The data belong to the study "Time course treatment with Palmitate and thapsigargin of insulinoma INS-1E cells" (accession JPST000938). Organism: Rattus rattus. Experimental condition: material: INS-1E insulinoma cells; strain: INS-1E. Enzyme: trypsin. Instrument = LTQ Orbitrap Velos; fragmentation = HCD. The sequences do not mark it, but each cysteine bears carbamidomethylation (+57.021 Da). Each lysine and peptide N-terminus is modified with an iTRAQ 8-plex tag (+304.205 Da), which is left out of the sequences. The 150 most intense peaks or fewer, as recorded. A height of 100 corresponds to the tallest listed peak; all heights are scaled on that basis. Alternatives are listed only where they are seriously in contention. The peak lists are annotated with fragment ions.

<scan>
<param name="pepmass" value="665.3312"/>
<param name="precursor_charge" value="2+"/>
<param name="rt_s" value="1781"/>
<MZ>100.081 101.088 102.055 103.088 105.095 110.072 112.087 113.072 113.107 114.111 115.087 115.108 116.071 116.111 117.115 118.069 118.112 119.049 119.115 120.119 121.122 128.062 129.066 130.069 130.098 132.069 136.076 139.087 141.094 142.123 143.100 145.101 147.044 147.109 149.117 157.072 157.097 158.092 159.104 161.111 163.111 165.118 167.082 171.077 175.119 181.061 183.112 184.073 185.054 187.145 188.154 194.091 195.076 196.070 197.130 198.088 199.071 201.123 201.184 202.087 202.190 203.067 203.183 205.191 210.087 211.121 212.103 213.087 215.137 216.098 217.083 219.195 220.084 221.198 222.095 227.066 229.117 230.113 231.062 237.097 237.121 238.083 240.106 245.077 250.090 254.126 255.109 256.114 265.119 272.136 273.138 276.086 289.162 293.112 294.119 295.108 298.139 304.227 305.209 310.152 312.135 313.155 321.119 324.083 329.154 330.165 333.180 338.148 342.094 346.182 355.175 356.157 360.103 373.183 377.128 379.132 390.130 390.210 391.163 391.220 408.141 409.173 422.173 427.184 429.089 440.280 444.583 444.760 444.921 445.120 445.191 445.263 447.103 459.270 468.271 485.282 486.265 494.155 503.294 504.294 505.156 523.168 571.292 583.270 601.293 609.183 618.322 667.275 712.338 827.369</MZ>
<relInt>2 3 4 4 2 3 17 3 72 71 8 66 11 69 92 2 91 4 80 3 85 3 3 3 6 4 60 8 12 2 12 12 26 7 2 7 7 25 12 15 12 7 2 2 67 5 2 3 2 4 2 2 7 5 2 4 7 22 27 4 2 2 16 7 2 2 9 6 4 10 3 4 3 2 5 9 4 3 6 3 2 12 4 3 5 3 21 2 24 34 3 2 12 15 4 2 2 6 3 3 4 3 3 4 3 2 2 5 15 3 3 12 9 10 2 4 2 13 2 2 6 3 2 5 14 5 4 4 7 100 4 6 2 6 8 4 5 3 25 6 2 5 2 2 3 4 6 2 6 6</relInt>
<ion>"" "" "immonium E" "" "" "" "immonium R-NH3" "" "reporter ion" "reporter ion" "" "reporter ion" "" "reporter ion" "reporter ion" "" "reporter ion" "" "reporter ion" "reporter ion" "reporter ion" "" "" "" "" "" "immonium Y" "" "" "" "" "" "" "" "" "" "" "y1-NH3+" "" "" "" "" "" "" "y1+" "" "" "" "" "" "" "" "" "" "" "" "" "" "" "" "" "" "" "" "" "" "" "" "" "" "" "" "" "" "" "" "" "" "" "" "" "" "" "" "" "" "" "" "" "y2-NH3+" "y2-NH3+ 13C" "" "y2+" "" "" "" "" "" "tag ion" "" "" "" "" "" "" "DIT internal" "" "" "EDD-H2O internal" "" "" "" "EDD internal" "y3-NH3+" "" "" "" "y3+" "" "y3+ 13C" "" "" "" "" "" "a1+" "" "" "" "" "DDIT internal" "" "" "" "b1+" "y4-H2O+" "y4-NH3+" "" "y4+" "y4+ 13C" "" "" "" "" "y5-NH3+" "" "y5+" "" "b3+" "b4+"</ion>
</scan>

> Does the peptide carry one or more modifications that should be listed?
The answer is no.

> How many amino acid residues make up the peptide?
It contains 8 residues.

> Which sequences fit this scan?
YEDDITNR
Confidence: high, 99%

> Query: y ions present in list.
y1, y2, y3, y4 and y5.

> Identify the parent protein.
Vacuolar protein sorting 13 homolog A (Vps13a, A0A8I5ZVN0, Rattus norvegicus), residues 162 to 169.